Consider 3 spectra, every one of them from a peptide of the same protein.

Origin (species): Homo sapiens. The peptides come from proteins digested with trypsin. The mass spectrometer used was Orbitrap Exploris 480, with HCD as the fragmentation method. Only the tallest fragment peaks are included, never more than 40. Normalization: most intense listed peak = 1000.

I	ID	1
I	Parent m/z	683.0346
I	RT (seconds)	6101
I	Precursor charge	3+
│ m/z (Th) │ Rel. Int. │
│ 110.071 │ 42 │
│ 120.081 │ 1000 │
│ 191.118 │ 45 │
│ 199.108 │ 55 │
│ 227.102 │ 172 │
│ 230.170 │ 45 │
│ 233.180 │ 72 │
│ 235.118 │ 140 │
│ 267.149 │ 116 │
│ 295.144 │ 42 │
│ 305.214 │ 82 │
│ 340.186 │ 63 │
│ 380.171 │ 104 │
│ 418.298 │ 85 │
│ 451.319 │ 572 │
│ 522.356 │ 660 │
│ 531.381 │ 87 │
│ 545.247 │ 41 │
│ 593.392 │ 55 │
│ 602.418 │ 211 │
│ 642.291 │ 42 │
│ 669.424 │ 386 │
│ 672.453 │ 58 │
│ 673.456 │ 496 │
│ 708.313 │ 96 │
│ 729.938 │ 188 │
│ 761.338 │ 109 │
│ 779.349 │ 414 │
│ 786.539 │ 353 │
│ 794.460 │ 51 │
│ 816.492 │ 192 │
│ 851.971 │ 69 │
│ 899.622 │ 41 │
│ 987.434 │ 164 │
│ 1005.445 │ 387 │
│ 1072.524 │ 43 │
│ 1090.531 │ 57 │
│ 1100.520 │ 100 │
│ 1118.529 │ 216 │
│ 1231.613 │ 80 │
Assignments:
110.071 imm H
120.081 imm F
199.108 int(PE-CO)
227.102 int(PE)
235.118 b2+
267.149 int(FF-CO)
295.144 int(FF)
305.214 tag ion
340.186 int(PEL)
380.171 b3-H2O+
451.319 y1+
522.356 y2+
545.247 b4+
642.291 int(PYFYA)
669.424 y3+
708.313 b5+
761.338 b6-H2O+
779.349 b6+
816.492 y4+
987.434 b8-H2O+
1005.445 b8+
1090.531 a9+
1100.520 b9-H2O+
1118.529 b9+
1231.613 b10+
Suggested sequence: HPYFYAPELLFFAK[TMTpro] (firm, 99%)

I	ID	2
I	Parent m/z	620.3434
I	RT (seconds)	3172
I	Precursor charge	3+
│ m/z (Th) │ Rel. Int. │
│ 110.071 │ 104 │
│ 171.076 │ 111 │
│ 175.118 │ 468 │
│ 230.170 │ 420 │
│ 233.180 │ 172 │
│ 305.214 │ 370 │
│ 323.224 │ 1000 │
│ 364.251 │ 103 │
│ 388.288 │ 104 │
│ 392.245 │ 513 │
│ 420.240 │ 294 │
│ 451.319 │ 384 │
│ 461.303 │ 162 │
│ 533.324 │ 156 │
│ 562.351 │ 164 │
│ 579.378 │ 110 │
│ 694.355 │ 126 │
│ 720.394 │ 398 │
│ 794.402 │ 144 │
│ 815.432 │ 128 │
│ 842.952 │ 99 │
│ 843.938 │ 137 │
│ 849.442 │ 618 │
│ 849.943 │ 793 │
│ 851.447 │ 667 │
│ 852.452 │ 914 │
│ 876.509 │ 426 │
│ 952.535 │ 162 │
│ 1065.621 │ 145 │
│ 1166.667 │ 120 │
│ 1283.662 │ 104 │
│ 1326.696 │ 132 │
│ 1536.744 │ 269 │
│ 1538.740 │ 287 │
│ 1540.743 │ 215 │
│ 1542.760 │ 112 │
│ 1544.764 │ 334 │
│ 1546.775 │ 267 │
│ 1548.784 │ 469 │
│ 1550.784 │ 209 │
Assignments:
175.118 y1+
305.214 tag ion
392.245 a1+
420.240 b1+
533.324 b2+
720.394 y9++
794.402 b4+
842.952 b9++
952.535 y5+
1065.621 y6+
1166.667 y7+
1326.696 y8+
Suggested sequence: [TMTpro]-DIC[Carbamidomethyl]TLSEK[TMTpro]ER (firm, 99%)

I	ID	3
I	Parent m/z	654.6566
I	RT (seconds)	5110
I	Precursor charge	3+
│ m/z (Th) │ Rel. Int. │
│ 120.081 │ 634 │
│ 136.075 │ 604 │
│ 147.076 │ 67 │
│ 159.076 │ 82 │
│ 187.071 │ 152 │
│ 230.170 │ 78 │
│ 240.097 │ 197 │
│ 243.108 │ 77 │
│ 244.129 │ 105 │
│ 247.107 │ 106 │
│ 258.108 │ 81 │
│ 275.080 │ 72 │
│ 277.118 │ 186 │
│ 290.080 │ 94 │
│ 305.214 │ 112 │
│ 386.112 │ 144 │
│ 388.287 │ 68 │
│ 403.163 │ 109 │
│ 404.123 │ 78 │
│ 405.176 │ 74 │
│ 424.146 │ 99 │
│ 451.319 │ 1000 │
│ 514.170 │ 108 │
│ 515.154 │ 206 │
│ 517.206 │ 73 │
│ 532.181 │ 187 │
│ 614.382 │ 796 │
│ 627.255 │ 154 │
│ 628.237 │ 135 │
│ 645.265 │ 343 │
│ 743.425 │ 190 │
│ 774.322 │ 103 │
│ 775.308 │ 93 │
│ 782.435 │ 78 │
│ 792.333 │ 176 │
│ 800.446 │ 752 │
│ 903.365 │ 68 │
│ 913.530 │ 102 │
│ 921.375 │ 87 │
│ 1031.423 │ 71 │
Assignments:
120.081 imm F
136.075 imm Y
159.076 int(GE-CO)
187.071 int(GE)
240.097 int(EQ-H2O)
243.108 b2+
258.108 int(EQ)
275.080 int(NC[Carbamidomethyl])
277.118 int(FE)
290.080 int(C[Carbamidomethyl]E)
305.214 tag ion
386.112 b3-NH3+
403.163 int(C[Carbamidomethyl]EL)
404.123 int(NC[Carbamidomethyl]E)
405.176 int(FEQ)
451.319 y1+
514.170 b4-H2O+
515.154 b4-NH3+
517.206 int(NC[Carbamidomethyl]EL)
532.181 b4+
614.382 y2+
627.255 b5-H2O+
628.237 b5-NH3+
645.265 b5+
743.425 y3+
774.322 b6-H2O+
775.308 b6-NH3+
782.435 y4-H2O+
792.333 b6+
800.446 y4+
903.365 b7-H2O+
913.530 y5+
921.375 b7+
1031.423 b8-H2O+
Suggested sequence: QNC[Carbamidomethyl]ELFEQLGEYK[TMTpro] (firm, 99%)

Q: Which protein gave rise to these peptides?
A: Albumin (ALB, P02768).

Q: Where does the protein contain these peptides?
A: HPYFYAPELLFFAK (170-183), QNCELFEQLGEYK (414-426), DICTLSEKER (536-545).

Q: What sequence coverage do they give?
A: Residue count: 37 covered of 609 total (6%).